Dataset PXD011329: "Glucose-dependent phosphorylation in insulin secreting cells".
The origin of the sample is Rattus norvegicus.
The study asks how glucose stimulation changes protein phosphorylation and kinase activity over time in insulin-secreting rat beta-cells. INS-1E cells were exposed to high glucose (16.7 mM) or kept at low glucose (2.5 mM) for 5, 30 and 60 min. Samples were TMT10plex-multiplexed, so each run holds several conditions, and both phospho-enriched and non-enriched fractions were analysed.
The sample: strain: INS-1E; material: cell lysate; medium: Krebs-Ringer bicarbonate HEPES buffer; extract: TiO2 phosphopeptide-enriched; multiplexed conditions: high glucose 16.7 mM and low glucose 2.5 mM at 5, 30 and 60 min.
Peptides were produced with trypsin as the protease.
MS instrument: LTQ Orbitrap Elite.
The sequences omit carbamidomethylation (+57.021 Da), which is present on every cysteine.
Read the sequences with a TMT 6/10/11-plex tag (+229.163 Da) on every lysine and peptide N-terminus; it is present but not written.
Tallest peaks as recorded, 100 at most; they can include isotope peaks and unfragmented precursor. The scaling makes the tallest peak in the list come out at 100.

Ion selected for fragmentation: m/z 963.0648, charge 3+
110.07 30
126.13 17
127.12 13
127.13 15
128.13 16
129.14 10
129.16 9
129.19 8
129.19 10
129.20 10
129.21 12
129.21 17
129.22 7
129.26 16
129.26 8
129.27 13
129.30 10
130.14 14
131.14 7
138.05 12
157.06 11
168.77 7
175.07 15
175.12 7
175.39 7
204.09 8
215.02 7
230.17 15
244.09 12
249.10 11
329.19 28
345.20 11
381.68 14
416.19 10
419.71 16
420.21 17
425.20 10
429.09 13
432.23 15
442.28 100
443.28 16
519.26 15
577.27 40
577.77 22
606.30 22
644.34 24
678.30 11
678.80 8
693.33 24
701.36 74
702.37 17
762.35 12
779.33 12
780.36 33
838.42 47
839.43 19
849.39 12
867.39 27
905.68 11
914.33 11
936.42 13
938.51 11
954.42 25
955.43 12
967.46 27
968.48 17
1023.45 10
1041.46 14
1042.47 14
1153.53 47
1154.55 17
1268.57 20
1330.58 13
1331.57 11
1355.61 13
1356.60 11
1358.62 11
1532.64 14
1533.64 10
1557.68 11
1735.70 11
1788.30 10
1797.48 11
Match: DSSSSSSSSSSDSDSDGEEHGSDIGPR - firm
Modified residues: only the fixed ones; Theoretical neutral mass: 2886.1710 Da; Error: +0.5 ppm; Share of listed intensity explained: 72%; Backbone bonds with an ion: 20 of 26; From protein: NADH:ubiquinone oxidoreductase subunit V3 (Ndufv3, G3V644); Species: Rattus norvegicus; Observed mass: 2886.173 Da
Annotated peaks: 442.28 y4, 701.36 y7, 1153.53 y11, 838.42 y8, 577.27 y11²⁺, 780.36 b6, 110.07 immonium H, 329.19 y3, 967.46 y9, 867.39 b7, 954.42 b8, 644.34 y6, 693.33 b5, 577.77 y11²⁺ iso1, 606.30 b4, 1268.57 y12, 839.43 y8 iso1, 702.37 y7 iso1, 126.13 tag reporter, 420.21 y8²⁺ iso1, 443.28 y4 iso1, 128.13 tag reporter, 419.71 y8²⁺, 519.26 b3, 175.07 internal SS, 230.17 cleaved tag, 432.23 b2, 127.13 tag reporter, 1042.47 b9 iso1, 1532.64 b14, 1041.46 b9, 130.14 tag reporter, 936.42 b8-H2O, 127.12 tag reporter, 1355.61 y13, 762.35 b6-H2O, 849.39 b7-H2O, 779.33 y15²⁺, 1356.60 y13 iso1, 157.06 internal SS-H2O, 345.20 b1, 678.30 y13²⁺, 1023.45 b9-H2O, 1533.64 b14 iso1, 129.14 tag reporter, 678.80 y13²⁺ iso1, 175.12 y1, 131.14 tag reporter